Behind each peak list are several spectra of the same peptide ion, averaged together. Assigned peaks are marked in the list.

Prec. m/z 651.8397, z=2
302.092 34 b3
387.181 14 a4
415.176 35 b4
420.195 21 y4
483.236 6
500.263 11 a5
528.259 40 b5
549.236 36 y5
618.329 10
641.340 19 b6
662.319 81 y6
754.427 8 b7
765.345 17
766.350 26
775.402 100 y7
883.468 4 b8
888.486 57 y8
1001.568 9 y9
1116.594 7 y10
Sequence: DADLLILEGMGR
How sure: very high
Modified residues: none; Monoisotopic mass: 1301.6649 Da; Intensity explained: 89%; Bonds covered: 7 of 11; Stretches of unproven order: D1-A2, G9-R12

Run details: Sample source (organism): Zea mays. Dissociation method: CID.